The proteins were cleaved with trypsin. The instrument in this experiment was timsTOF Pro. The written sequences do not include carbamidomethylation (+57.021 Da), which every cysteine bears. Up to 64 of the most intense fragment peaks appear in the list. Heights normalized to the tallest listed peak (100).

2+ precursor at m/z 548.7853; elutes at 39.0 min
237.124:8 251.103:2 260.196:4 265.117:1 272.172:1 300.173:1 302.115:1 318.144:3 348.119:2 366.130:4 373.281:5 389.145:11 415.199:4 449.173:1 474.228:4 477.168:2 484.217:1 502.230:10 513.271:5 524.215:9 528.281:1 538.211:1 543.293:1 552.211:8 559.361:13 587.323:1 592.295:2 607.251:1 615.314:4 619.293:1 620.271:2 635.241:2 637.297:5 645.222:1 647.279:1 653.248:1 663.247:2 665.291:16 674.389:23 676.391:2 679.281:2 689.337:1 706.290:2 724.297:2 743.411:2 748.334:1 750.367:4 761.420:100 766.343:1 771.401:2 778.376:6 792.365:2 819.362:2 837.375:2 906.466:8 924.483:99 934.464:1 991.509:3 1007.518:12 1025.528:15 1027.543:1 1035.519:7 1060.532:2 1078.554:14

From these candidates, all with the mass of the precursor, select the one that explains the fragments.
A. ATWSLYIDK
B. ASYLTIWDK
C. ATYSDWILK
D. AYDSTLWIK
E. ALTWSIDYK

C fits best.

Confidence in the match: 0.99
Annotation:
* 237.124 = internal TY-CO
* 251.103 = internal YS
* 260.196 = y2
* 265.117 = internal TY
* 300.173 = internal WI
* 302.115 = internal DW
* 318.144 = b3-H2O
* 348.119 = internal YSD-H2O
* 366.130 = internal YSD
* 373.281 = y3
* 389.145 = internal SDW
* 415.199 = internal DWI
* 502.230 = internal SDWI
* 513.271 = y8^2
* 528.281 = internal DWIL
* 538.211 = b5
* 552.211 = internal YSDW
* 559.361 = y4
* 674.389 = y5
* 706.290 = b6-H2O
* 724.297 = b6
* 743.411 = y6-H2O
* 761.420 = y6
* 819.362 = b7-H2O
* 837.375 = b7
* 906.466 = y7-H2O
* 924.483 = y7
* 1007.518 = y8-H2O
* 1025.528 = y8